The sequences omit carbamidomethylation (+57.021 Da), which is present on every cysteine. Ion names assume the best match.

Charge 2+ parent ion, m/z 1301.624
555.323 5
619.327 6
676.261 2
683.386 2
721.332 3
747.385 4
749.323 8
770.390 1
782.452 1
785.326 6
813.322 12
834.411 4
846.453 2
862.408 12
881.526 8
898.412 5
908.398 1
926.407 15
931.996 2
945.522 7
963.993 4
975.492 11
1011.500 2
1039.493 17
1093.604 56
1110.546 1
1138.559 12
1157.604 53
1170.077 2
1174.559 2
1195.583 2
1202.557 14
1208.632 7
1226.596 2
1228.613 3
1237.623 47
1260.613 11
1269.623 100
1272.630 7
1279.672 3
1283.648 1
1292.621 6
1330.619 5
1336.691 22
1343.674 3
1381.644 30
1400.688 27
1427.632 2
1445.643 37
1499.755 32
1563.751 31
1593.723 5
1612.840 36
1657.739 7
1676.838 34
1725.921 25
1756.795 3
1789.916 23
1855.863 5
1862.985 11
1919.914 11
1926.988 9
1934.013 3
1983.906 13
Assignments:
y5 619.33
y6 +Q 747.39
y7 +V 846.45
y8 +V 945.52
y10 +PD 1157.60
y11 +D 1272.63
y12 +A 1343.67
y13 +G 1400.69
y14 +Y 1563.75
y15 +L 1676.84
y16 +L 1789.92
y17 +H 1926.99
y17²⁺ 963.99
b6 676.26
b7 +H 813.32
b8 +L 926.41
b9 +L 1039.49
b10 +Y 1202.56
b12 +GA 1330.62
b13 +D 1445.64
b16 +PDV 1756.80
b17 +V 1855.86
b18 +Q 1983.91
y5-CH4SO 555.32
y6-CH4SO 683.39
y7-CH4SO 782.45
y8-CH4SO 881.53
y10-CH4SO 1093.60
y11-CH4SO 1208.63
y12-CH4SO 1279.67
y13-CH4SO 1336.69
y14-CH4SO 1499.76
y15-CH4SO 1612.84
y16-CH4SO 1725.92
y17-CH4SO 1862.99
y17-CH4SO²⁺ 932.00
y18-CH4SO 1934.01
b7-CH4SO 749.32
b8-CH4SO 862.41
b8-H2O 908.40
b9-CH4SO 975.49
b10-CH4SO 1138.56
b11-CH4SO 1195.58
b13-CH4SO 1381.64
b13-H2O 1427.63
b15-CH4SO 1593.72
b18-CH4SO 1919.91
a7 785.33
a8 898.41
a9 1011.50
a10 1174.56
p-CH4SO²⁺ 1269.62
p-H2O²⁺ 1292.62
Call: AQEEM[Oxidation]AHLLYGADPDVVQPM[Oxidation]TVR
Match confidence: 99%
Not ruled out: none
Molecular formula: C111H176N30O38S2
Calculated mass: 2601.2203 Da
Explained intensity: 90%
Bonds covered: 12 of 22
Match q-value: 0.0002
Neutral mass: 2601.233 Da
Residues the ladder does not order: A1-A6, P14-D15, P19-R23

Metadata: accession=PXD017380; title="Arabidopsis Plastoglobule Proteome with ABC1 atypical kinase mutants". Organism(s): Arabidopsis thaliana. Recorded for this sample: strain: Col-0; time: 2.5 weeks growth; medium: soil, 16 hour photoperiod. Proteins were cut into peptides with trypsin. The experiment used Q Exactive as its mass spectrometer.